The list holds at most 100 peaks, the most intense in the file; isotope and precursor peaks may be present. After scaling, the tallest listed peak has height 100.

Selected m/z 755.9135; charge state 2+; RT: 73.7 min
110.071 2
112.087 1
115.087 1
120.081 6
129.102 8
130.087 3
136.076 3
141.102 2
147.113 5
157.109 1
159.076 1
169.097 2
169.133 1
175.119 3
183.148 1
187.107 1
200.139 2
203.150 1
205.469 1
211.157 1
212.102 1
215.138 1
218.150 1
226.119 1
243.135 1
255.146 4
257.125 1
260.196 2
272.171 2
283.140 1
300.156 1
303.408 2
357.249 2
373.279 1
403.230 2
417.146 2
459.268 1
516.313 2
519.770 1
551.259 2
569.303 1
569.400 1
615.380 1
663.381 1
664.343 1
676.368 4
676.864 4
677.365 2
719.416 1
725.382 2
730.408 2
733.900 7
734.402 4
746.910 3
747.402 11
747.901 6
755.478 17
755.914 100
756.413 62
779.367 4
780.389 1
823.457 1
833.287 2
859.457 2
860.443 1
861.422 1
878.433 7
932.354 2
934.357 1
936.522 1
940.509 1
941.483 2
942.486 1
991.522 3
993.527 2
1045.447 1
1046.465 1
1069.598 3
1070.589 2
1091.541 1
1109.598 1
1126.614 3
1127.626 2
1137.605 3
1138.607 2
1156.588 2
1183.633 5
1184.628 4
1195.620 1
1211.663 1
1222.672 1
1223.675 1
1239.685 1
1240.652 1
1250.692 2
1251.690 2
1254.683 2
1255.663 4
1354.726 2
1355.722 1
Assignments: 175.119 [y(1) +R] | 272.171 [y(2) +P] | 993.527 [y(9)] | 1156.588 [y(10) +Y] | 1255.663 [y(11) +V] | 1354.726 [y(12) +V] | 676.368 [b(6)] | 823.457 [b(7) +F] | 936.522 [b(8) +L] | 157.109 [y(1)-H2O] | 255.146 [y(2)-NH3] | 403.230 [b(7)-H2O(2+)] | 746.910 [prec-H2O(2+)] | 747.402 [prec-NH3(2+)] | 755.914 [prec(2+)] | 112.087 [R-NH3 immonium] | 120.081 [F immonium] | 136.076 [Y immonium] | 677.365 [b(6) iso1] | 747.901 [prec-NH3(2+) iso1] | 756.413 [prec(2+) iso1] | 1355.722 [y(12) iso1]
Match: RVVYSAFLMATPR
Confidence: 99%
Modified residues: none | Monoisotopic mass: 1509.8126 Da | From protein: 116 kDa U5 small nuclear ribonucleoprotein component (EFTUD2, Q15029) | Residues: 814-826 | Taxon: Homo sapiens | Precursor neutral mass: 1509.812 Da | Order not fixed by the main ion series: S5-A6, M9-T11

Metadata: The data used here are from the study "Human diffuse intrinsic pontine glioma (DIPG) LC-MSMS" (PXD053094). The sample was obtained from Homo sapiens. Sample details: material: anti-Flag immunoprecipitate from whole-cell lysate; extract: Flag affinity pull-down, SDS-PAGE gel bands. Digestion of the proteins employed trypsin. The spectra come from Q Exactive HF, and fragmentation was by HCD.